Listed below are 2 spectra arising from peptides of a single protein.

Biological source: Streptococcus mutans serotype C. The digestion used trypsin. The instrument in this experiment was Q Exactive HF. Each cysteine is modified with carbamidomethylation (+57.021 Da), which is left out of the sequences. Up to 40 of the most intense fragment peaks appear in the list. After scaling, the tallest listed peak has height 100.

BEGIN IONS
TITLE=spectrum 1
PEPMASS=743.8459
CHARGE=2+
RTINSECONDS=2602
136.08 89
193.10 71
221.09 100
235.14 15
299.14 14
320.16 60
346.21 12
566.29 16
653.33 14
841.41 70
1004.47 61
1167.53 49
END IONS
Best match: GYVYYSTSGYQAK, probability 0.99
Ions assigned: 221.09 -> b2; 136.08 -> immonium Y; 193.10 -> a2; 841.41 -> y8; 1004.47 -> y9; 320.16 -> b3; 1167.53 -> y10; 566.29 -> y5; 653.33 -> y6; 346.21 -> y3

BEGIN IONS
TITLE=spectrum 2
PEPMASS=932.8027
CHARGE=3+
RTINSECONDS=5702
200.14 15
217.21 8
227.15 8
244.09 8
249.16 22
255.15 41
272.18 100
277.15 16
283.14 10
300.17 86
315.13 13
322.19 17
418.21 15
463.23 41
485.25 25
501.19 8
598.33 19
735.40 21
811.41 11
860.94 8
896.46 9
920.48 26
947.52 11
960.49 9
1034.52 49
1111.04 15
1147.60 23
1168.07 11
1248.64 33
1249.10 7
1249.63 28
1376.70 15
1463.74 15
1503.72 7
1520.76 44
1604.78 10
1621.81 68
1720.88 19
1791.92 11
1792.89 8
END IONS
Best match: WLYLGEDGAAVTGSQTINGQHLYFR, probability 0.90
Ions assigned: 272.18 -> a2; 300.17 -> b2; 1621.81 -> y14; 1034.52 -> y8; 1520.76 -> y13; 463.23 -> b3; 1248.64 -> y10; 920.48 -> y7; 485.25 -> y3; 1147.60 -> y9; 249.16 -> internal LY-CO; 735.40 -> y5; 598.33 -> y4; 1720.88 -> y15; 322.19 -> y2; 277.15 -> internal LY; 1111.04 -> y21(2+); 1463.74 -> y12; 1376.70 -> y11; 315.13 -> internal DGAA; 811.41 -> y14(2+); 1791.92 -> y16; 1604.78 -> y14-NH3; 896.46 -> y16(2+); 960.49 -> y18(2+); 860.94 -> y15(2+); 244.09 -> internal DGA; 1249.10 -> y23(2+); 1503.72 -> y13-NH3

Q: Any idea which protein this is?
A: Glucosyltransferase-I (gtfB, P08987).

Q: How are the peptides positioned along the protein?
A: GYVYYSTSGYQAK (1075-1087), WLYLGEDGAAVTGSQTINGQHLYFR (1225-1249).

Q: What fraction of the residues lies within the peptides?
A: The sequence coverage is 38 of 1476 residues, equal to 3%.